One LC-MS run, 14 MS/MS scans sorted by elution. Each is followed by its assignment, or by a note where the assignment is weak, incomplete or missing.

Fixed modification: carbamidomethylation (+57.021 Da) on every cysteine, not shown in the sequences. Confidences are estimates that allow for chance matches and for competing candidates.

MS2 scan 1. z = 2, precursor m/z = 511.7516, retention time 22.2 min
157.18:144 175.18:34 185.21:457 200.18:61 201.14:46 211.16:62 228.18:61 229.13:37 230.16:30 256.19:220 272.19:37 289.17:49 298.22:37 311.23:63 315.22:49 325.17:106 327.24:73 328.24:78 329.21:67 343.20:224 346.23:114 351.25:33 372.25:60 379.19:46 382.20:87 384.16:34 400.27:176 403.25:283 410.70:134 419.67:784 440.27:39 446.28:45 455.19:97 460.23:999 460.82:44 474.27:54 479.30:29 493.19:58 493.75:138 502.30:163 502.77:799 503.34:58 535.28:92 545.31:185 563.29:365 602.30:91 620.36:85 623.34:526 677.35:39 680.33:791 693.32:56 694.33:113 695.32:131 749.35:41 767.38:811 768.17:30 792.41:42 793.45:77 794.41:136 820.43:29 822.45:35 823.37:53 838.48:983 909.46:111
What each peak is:
a(2) or y(1)-H2O 157.18
y(1) 175.18
b(2) 185.21
a(3) 228.18
b(3) 256.19
y(3)-NH3 272.19
y(3) 289.17
a(4) 315.22
b(4)-H2O 325.17
y(4)-H2O 328.24
b(4) 343.20
y(4) 346.23
a(5) 372.25
b(5)-H2O 382.20
b(5) 400.27
y(5) 403.25
y(10)-H2O++ 410.70
y(10)++ 419.67
y(11)++ 455.19
y(6) 460.23
p-H2O++ 502.77
a(6) 535.28
b(6)-H2O 545.31
b(6) 563.29
b(7)-H2O 602.30
b(7) 620.36
y(7) 623.34
b(8) 677.35
y(8) 680.33
y(9)-H2O 749.35
y(9) 767.38
y(10) 838.48
y(11) 909.46
First choice: LAASGYGGGGGR
ID confidence: firm

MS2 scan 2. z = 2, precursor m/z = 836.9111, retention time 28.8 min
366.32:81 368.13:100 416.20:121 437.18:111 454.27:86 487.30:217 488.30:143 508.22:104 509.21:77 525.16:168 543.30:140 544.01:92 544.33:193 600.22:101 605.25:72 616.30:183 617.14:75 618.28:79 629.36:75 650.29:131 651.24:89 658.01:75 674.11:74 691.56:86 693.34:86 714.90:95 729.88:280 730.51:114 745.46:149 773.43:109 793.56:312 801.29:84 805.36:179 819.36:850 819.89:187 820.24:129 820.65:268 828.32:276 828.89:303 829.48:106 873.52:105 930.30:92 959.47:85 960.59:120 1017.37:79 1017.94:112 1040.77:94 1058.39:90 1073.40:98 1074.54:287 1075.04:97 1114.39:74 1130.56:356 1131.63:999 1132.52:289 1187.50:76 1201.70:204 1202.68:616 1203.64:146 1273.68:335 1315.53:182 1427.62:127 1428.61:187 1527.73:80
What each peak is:
b(5)-H2O 454.27
y(4) 487.30
b(6)-H2O 525.16
b(6) 543.30
b(7) 600.22
y(5) 616.30
y(5) isotope 617.14
a(8) 629.36
y(16)++ 793.56
b(10) 801.29
p-NH3++ 828.89
y(8) 959.47
y(10) 1073.40
y(11) 1130.56
y(12) 1201.70
b(15) 1427.62
First choice: SQGQAAGGGSQQEQLVK
ID confidence: firm

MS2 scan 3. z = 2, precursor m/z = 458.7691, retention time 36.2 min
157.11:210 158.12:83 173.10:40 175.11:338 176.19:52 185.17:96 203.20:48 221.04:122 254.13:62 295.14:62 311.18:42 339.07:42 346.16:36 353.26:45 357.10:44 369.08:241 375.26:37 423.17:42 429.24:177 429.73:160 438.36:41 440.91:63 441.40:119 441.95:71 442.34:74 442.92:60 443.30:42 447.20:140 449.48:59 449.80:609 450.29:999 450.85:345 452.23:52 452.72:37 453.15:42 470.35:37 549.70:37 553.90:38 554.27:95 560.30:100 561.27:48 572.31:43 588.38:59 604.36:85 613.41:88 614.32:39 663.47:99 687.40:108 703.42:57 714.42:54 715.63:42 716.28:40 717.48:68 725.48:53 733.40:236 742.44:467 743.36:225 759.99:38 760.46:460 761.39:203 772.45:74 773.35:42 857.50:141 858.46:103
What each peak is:
y(1)-H2O 157.11
y(1) 175.11
b(2) 254.13
b(3) 353.26
a(4) 438.36
p-H2O++ 449.80
b(5) 613.41
b(5) isotope 614.32
y(5) 663.47
a(6) 714.42
b(6)-NH3 725.48
b(6) 742.44
b(6) isotope 743.36
y(6) 760.46
y(6) isotope 761.39
First choice: RPVLFER
ID confidence: firm

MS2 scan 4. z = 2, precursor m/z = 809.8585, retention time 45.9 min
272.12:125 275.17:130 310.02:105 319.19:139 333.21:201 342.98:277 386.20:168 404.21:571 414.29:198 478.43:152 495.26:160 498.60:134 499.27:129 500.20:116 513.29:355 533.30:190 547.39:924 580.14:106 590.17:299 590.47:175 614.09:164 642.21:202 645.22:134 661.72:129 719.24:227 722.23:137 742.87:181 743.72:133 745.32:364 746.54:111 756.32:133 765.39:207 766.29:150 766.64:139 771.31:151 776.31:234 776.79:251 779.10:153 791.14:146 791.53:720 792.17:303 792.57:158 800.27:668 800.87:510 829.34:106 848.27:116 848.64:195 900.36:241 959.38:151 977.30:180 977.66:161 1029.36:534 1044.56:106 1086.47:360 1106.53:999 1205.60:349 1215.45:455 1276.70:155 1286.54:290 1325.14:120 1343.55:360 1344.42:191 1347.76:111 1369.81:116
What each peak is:
b(3) 272.12
y(3) 333.21
b(4) 342.98
a(5) or y(4)-H2O 386.20
y(4) 404.21
b(5) 414.29
b(6)-H2O 495.26
b(6) 513.29
y(5) 533.30
y(6) 590.17
b(7) 642.21
y(7) 719.24
b(8) 771.31
p-H2O++ 800.87
y(8) 848.27
b(9) 900.36
y(9)-H2O 959.38
y(9) 977.30
b(10) 1029.36
b(11) 1086.47
y(10) 1106.53
y(11) 1205.60
b(12) 1215.45
y(12) 1276.70
b(13) 1286.54
y(13) 1347.76
First choice: AEAAAVEEEEGEATGR
ID confidence: firm

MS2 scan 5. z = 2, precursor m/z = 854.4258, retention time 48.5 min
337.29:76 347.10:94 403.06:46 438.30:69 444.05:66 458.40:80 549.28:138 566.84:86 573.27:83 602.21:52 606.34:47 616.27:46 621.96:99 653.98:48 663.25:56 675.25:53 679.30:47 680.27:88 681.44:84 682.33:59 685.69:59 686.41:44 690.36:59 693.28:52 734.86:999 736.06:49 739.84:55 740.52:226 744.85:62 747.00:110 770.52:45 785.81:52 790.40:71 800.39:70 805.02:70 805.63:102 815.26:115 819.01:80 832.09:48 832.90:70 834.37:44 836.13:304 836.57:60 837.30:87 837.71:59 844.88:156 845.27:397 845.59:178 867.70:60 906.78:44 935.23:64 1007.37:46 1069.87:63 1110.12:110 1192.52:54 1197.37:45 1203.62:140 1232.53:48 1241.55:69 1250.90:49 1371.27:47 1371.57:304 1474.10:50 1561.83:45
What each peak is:
b(4) 337.29
y(3) 347.10
y(5) 549.28
y(14)++ 686.41
y(15)++ 734.86
y(16)++ 770.52
y(17)++ 819.01
p-H2O++ 845.27
y(12) 1203.62
y(14) 1371.57
b(17) 1561.83
First choice: APAPPAPAEAASQSDISK
ID confidence: firm

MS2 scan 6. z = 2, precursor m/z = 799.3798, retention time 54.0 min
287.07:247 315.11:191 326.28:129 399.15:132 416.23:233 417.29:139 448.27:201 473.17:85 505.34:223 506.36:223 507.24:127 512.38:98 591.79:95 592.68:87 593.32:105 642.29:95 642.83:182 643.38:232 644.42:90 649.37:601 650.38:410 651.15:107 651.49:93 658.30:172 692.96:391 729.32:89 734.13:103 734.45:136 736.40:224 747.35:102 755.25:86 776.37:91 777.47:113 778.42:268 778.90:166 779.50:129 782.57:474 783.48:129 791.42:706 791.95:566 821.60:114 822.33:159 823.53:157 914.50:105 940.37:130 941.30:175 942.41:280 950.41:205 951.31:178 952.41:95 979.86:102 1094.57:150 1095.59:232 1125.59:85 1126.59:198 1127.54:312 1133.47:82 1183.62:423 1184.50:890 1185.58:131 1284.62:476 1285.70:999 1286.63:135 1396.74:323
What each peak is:
b(4) 315.11
b(5) 416.23
y(4) 448.27
b(6) 473.17
y(5) 505.34
y(12)++ 591.79
y(13)++ 642.29
y(7) 649.37
b(8) 658.30
y(8) 777.47
y(9) 940.37
y(11) 1125.59
b(13)-NH3 1133.47
First choice: SGAVTGGQYQGSGPFGK
ID confidence: good

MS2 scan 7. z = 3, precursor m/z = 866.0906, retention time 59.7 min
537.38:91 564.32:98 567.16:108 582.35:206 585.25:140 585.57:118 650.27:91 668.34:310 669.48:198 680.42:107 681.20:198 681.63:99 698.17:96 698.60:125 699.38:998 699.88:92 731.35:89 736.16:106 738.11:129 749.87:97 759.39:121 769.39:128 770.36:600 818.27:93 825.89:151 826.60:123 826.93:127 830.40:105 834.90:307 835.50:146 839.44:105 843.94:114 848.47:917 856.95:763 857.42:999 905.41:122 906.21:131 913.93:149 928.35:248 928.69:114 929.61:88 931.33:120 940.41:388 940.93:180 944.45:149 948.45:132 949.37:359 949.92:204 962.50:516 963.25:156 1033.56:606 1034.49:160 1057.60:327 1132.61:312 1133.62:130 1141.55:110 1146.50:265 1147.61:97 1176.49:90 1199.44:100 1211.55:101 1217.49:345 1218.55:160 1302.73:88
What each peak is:
b(6)-H2O 582.35
y(5)-NH3 585.25
y(6) 699.38
b(14)++ 749.87
y(7) 770.36
b(16)++ 834.90
y(8)-H2O 839.44
y(8) 857.42
b(18)++ 913.93
y(9) 928.35
b(19)-H2O++ 940.41
b(9) 944.45
b(19)++ 949.37
b(10) 1057.60
y(12) 1199.44
b(24)++ or y(24)-H2O++ 1211.55
First choice: RVDSAAQSELPQDTGLASAPNQANR
ID confidence: good

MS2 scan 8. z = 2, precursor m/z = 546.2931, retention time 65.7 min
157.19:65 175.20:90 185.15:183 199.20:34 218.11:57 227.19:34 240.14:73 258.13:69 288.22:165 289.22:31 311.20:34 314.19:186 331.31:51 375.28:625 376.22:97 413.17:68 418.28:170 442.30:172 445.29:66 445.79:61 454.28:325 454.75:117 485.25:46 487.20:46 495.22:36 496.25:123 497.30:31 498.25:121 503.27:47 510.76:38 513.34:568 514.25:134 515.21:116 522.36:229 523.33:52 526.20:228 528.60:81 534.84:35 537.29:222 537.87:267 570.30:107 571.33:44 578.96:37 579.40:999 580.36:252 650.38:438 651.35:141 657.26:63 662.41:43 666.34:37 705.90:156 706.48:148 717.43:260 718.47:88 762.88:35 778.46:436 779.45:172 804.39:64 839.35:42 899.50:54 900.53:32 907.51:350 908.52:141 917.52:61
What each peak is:
y(1) 175.20
b(2) 185.15
y(2) 288.22
b(3) 314.19
y(3) 375.28
y(3) isotope 376.22
b(4) 442.30
y(8)++ 454.28
b(5)-H2O 495.22
b(5)-NH3 496.25
b(5)-NH3 isotope 497.30
b(5) 513.34
b(5) isotope 514.25
y(4) 522.36
y(4) isotope 523.33
p-H2O++ 537.29
b(6) 570.30
b(6) isotope 571.33
y(5) 579.40
y(5) isotope 580.36
y(6) 650.38
y(6) isotope 651.35
b(7) 717.43
b(7) isotope 718.47
y(7) 778.46
y(7) isotope 779.45
b(8) 804.39
b(9)-H2O 899.50
y(8) 907.51
y(8) isotope 908.52
b(9) 917.52
First choice: ALEQAGFSIR
ID confidence: firm

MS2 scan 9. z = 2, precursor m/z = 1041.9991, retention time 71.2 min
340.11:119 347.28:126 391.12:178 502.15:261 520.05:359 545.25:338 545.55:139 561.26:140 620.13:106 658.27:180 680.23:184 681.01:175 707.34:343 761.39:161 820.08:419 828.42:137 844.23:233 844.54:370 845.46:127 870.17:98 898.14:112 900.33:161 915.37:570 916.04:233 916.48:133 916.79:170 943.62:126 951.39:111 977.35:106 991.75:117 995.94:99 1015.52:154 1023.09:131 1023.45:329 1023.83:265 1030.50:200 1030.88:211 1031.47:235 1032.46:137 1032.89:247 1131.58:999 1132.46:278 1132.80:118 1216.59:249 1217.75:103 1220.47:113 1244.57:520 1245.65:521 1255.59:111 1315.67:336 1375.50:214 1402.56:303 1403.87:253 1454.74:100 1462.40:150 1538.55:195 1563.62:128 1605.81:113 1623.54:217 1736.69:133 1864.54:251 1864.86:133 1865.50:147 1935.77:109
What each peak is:
y(5) 545.25
y(13)++ 658.27
y(8) 828.42
y(18)++ 900.33
y(9) 943.62
y(10) 1030.50
p-H2O++ 1032.89
y(12) 1216.59
y(12) isotope 1217.75
b(13) 1255.59
y(13) 1315.67
y(14) 1402.56
b(16) 1538.55
First choice: ANVPLSVSVGESDPDAPPM(+15.99)GK
ID confidence: good

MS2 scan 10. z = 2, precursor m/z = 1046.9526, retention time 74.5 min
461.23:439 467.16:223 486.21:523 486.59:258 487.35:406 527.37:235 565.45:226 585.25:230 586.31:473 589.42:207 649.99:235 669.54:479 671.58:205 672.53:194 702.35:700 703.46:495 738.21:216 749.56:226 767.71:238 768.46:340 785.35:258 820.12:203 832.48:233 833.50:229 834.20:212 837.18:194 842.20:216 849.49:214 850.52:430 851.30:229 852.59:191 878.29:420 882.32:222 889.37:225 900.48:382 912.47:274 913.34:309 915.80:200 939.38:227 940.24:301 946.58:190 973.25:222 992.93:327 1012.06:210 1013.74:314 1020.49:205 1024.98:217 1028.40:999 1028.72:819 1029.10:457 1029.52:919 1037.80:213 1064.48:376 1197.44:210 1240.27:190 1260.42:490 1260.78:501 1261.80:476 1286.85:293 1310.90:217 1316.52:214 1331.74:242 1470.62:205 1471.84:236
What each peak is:
y(15)++ 768.46
y(8) 878.29
b(10)-H2O 912.47
p-H2O++ 1037.80
y(10) 1064.48
b(13)-H2O 1197.44
First choice: AGVDTNADGEVSVDEMEGAAR
ID confidence: tentative

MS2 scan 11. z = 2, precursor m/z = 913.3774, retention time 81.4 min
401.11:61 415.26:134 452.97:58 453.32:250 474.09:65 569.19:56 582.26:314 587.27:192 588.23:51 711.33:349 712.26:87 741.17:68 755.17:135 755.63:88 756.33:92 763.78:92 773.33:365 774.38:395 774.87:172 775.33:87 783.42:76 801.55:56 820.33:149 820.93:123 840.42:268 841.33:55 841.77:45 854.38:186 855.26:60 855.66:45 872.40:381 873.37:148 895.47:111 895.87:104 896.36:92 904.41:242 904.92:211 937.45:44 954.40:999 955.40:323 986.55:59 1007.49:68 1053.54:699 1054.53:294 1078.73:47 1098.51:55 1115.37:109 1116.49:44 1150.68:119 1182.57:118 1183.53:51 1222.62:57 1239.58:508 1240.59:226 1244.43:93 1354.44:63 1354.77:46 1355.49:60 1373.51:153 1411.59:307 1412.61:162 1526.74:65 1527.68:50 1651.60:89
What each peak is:
b(4) 415.26
y(3) 453.32
b(6)-H2O 569.19
y(4) 582.26
b(6) 587.27
b(6) isotope 588.23
y(5) 711.33
y(5) isotope 712.26
y(13)++ 763.78
b(8) 773.33
y(14)++ 820.33
y(6) 840.42
y(6) isotope 841.33
b(9)-H2O 854.38
b(9)-H2O isotope 855.26
b(9) 872.40
b(9) isotope 873.37
p-H2O++ 904.41
y(7)-NH3 937.45
y(7) 954.40
y(7) isotope 955.40
b(10) 986.55
y(8) 1053.54
y(8) isotope 1054.53
b(11)-NH3 1098.51
b(11) 1115.37
b(11) isotope 1116.49
y(9) 1182.57
y(9) isotope 1183.53
y(10)-NH3 1222.62
y(10) 1239.58
y(10) isotope 1240.59
b(12) 1244.43
y(11) 1354.44
b(13) 1373.51
y(12) 1411.59
y(12) isotope 1412.61
y(13) 1526.74
y(13) isotope 1527.68
b(15) 1651.60
First choice: ADLDGDGEVNEEEFMR
ID confidence: firm

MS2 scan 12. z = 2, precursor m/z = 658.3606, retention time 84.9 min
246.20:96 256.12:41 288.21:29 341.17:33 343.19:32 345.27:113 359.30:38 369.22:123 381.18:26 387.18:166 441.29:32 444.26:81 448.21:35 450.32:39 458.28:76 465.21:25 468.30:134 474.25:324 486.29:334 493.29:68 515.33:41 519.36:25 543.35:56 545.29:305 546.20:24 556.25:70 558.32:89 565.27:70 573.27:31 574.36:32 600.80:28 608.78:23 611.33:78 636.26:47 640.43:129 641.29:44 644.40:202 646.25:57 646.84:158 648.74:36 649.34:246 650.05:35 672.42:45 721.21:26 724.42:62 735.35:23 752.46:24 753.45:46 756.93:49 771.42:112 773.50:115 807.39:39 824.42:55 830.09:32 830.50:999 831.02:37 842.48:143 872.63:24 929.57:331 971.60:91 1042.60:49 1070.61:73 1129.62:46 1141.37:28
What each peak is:
y(2) or a(3) 246.20
b(3)-H2O 256.12
y(3) 345.27
a(4) 359.30
b(4)-H2O 369.22
b(4) 387.18
a(5) 458.28
b(5)-H2O 468.30
y(4) 474.25
b(5) 486.29
a(6) 515.33
b(6) 543.35
y(5) 545.29
y(5) isotope 546.20
y(6) 644.40
p-H2O++ 649.34
b(7) 672.42
b(8)-H2O 753.45
b(8) 771.42
y(7) 773.50
b(9)-H2O 824.42
y(8) 830.50
b(9) 842.48
y(9) 929.57
b(10) 971.60
b(11) 1070.61
y(11) 1129.62
First choice: VSSLVGEVAEVAR
ID confidence: firm

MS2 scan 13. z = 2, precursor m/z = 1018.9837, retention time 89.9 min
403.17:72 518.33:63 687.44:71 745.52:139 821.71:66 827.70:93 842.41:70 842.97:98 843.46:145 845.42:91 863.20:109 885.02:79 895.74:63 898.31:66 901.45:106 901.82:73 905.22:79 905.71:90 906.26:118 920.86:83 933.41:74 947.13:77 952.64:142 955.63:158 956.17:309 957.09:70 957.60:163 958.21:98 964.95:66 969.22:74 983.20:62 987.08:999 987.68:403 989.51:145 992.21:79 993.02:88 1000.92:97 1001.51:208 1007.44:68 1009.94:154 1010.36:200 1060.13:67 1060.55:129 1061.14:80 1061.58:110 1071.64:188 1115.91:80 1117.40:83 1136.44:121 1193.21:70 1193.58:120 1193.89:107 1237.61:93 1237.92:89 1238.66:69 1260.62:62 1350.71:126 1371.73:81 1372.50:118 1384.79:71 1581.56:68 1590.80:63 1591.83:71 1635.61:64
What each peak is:
y(3) 403.17
y(4) 518.33
b(6) 687.44
y(6) 745.52
y(7)-H2O 842.41
y(7)-NH3 843.46
b(8) 901.45
y(15)++ 905.22
y(16)-H2O++ 952.64
y(8) 989.51
p-H2O++ 1009.94
y(9) 1136.44
y(10) 1237.61
y(11) 1350.71
y(13)-H2O 1590.80
y(13)-NH3 1591.83
First choice: DISLEELTM(+15.99)EDKVDEVR
ID confidence: firm

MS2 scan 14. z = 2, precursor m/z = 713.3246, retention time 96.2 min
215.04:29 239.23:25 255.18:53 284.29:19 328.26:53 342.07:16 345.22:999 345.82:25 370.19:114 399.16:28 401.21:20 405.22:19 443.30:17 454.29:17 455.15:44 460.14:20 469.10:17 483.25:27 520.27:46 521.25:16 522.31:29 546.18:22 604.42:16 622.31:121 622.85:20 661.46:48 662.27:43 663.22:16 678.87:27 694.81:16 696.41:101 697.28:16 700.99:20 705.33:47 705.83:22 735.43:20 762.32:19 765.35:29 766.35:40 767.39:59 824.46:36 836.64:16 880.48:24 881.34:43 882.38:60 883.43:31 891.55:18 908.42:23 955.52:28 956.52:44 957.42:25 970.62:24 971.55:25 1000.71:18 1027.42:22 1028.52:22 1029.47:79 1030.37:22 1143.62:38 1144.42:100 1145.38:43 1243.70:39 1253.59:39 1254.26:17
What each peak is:
b(4) 399.16
y(3) 405.22
y(4) 520.27
y(4) isotope 521.25
b(5) 546.18
b(6) 661.46
y(7) 765.35
y(8) 880.48
y(9) 1027.42
First choice: ALVDFDGGMDMVR
ID confidence: good

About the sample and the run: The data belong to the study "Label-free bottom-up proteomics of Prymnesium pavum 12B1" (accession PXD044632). Sample: Prymnesium parvum. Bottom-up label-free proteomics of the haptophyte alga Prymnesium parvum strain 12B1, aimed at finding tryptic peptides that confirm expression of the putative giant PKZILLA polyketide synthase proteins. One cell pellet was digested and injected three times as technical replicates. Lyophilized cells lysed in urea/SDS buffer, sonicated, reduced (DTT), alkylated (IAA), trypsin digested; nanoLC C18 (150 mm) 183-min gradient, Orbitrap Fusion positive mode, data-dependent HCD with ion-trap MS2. Experimental condition: strain: 12B1; material: lyophilized cell pellet; extract: tryptic peptides (urea/SDS lysate). Digested with trypsin. The fragmentation method was CID, and the measurements were made on Orbitrap Fusion. Fragment masses are of low resolution, good to about 0.5 m/z.